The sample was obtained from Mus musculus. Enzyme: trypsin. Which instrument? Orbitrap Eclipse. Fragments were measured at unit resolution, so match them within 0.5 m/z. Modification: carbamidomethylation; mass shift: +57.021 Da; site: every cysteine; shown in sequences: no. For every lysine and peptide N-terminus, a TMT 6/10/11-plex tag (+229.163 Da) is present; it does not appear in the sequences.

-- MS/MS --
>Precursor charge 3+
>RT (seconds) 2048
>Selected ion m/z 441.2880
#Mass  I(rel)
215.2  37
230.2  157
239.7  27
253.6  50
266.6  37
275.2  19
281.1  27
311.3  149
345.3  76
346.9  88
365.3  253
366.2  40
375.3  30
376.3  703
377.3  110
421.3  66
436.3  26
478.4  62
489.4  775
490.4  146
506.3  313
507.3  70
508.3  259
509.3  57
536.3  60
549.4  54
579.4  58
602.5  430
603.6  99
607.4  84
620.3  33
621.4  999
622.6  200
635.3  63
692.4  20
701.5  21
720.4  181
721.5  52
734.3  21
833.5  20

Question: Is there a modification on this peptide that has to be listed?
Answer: Modifications to report: none.

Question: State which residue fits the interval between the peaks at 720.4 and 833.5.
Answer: A gap of 113.1 fits leucine or isoleucine (L/I), residue mass 113.1.

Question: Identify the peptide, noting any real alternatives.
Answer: LYDVLIK (99%)

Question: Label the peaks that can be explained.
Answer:
- 311.3: b3++
- 376.3: y1
- 377.3: y1 13C
- 478.4: a2
- 489.4: y2
- 506.3: b2
- 507.3: b2 13C
- 602.5: y3
- 603.6: y3 13C
- 621.4: b3
- 622.6: b3 13C
- 701.5: y4
- 720.4: b4
- 721.5: b4 13C
- 833.5: b5